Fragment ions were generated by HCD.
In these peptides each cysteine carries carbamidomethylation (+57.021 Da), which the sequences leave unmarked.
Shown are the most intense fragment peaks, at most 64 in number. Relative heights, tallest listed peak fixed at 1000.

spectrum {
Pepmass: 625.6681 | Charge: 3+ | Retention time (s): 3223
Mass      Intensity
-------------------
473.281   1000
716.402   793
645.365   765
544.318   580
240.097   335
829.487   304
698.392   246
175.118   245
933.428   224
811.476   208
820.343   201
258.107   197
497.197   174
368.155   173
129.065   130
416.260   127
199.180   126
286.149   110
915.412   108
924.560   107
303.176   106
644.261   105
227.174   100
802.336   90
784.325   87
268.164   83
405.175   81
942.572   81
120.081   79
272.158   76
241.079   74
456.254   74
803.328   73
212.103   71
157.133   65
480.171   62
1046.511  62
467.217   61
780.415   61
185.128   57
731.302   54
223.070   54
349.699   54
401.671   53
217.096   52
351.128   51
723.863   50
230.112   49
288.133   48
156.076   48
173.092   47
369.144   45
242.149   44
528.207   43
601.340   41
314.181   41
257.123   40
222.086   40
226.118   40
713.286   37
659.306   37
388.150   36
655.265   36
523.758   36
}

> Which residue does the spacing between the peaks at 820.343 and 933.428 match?
The distance between the peaks is 113.085, which fits the residue mass of leucine or isoleucine (L/I), 113.084.

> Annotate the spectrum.
ion	m/z
y(1)+ +R	175.118
y(2)+ +Q	303.176
y(3)+ +L	416.260
y(4)+ +G	473.281
y(5)+ +A	544.318
y(6)+ +T	645.365
y(7)+ +A	716.402
y(8)+ +L	829.487
y(9)+ +I	942.572
b(2)+ +EQ	258.107
b(7)+	820.343
b(8)+ +I	933.428
b(9)+ +I	1046.511
y(2)-NH3+	286.149
y(4)-NH3+	456.254
y(6)-H2O++	314.181
y(7)-H2O+	698.392
y(7)-H2O++	349.699
y(8)-H2O+	811.476
y(9)-H2O+	924.560
b(2)-H2O+	240.097
b(2)-NH3+	241.079
b(3)-H2O+	368.155
b(4)-H2O+	497.197
b(5)-H2O+	644.261
b(6)-H2O+	731.302
b(7)-H2O+	802.336
b(8)-H2O+	915.412
a(2)+	230.112
internal AG	129.065
internal AI-CO	157.133
internal AT	173.092
internal AI	185.128
internal II-CO	199.180
internal II	227.174
internal LQ	242.149
internal QQ	257.123
internal SAI	272.158
internal QEF	405.175
Imm-F	120.081

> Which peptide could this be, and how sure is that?
  EQQEFSAIILATAGLQR (prob. 0.99)

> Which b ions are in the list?
b2, b7, b8 and b9.